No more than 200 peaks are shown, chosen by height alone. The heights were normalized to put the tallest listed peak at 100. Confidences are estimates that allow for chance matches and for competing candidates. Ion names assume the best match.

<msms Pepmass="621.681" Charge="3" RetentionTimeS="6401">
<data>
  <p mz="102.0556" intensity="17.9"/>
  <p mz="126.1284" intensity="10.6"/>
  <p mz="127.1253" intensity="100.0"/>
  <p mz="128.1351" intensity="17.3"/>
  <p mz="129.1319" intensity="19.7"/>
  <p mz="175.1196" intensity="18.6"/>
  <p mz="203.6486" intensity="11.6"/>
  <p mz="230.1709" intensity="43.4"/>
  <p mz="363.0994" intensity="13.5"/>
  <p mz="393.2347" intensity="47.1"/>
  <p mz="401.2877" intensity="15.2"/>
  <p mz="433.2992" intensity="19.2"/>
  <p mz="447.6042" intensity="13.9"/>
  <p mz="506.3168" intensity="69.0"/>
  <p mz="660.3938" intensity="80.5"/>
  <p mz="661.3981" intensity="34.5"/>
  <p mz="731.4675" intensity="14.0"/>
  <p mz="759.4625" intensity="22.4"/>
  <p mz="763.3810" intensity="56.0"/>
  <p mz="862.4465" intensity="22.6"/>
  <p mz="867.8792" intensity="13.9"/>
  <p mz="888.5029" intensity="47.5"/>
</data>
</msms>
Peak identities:
mz,ion
175.1196,y(1) +R
401.2877,y(3) +LL
763.3810,y(6) +SC[+57.0215]D
862.4465,y(7) +V
393.2347,b(1) +[+229.1629]-Y
506.3168,b(2) +L
660.3938,b(4) +PG
759.4625,b(5) +V
888.5029,b(6) +E
731.4675,a(5)
363.0994,int SC[+57.0215]D
102.0556,E immonium
230.1709,cleaved tag
126.1284,reporter ion
127.1253,reporter ion
128.1351,reporter ion
129.1319,reporter ion
661.3981,b(4) M+1
Putative IDs:
1. [+229.1629]-YLPGVELVSC[+57.0215]DLLR (0.90)
Modifications: a TMT 6/10/11-plex tag on the N-terminus and carbamidomethylation on C10
Calculated mass: 1862.0175 Da
Intensity explained: 92%
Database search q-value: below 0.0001
Precursor neutral mass: 1862.021 Da
Residues the ladder does not order: P3-G4, S9-D11

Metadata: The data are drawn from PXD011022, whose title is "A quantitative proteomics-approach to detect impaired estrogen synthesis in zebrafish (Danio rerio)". Species of origin: Danio rerio. Zebrafish were exposed for 21 days to the aromatase inhibitor fadrozole at 0, 0.1, 1 and 10 µg/L in a fish short-term reproduction assay to link aromatase inhibition with reproductive effects. Liver and gonad proteomes of each sex were quantified by TMT-6plex, with the dose groups and replicates pooled into one multiplexed run per tissue. Recorded for this sample: material: testis; time: 21 days exposure. Digestion of the proteins employed trypsin. The instrument was Q Exactive.